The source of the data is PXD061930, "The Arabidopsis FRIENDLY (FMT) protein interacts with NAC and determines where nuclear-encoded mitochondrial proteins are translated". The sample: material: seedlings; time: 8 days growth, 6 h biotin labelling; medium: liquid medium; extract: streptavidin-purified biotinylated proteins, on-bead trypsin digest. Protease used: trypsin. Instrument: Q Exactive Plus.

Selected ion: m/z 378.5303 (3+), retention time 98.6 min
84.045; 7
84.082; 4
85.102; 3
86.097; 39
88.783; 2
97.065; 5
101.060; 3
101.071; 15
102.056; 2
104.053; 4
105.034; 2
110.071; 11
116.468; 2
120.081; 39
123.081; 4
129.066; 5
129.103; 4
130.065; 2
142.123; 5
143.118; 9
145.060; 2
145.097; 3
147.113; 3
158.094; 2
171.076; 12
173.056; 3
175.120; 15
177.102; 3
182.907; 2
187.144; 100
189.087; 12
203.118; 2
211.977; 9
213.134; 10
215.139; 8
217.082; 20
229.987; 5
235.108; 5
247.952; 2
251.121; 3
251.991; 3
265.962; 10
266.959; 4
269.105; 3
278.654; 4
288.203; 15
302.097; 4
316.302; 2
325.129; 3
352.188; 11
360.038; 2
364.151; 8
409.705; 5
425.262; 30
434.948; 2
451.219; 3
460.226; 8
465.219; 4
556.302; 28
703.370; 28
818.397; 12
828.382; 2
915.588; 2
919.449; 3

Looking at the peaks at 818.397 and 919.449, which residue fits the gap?
Delta = 101.052; match: threonine (T) (residue mass 101.048).

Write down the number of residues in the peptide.
Residue count: 9.

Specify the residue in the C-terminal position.
R (arginine).

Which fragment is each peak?
- y1+, 175.120
- y2+, 288.203
- y3+, 425.262
- y3++, 213.134
- y4+, 556.302
- y4++, 278.654
- y5+, 703.370
- y5++, 352.188
- y6+, 818.397
- y6++, 409.705
- y7+, 919.449
- y7++, 460.226
- b2+, 215.139
- y1-NH3+, 158.094
- y7-H2O++, 451.219
- a2+, 187.144
- int. TD-CO, 189.087
- int. TD, 217.082
- int. MH, 269.105
- int. TDF, 364.151
- immonium L/I, 86.097
- immonium M, 104.053
- immonium H, 110.071
- immonium F, 120.081

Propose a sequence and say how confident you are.
  TLTDFMHIR (firm)

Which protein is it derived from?
Protein REDUCED CHLOROPLAST COVERAGE 3 (REC3, F4HZK4), residues 684 to 692 (shared; other genes: 3).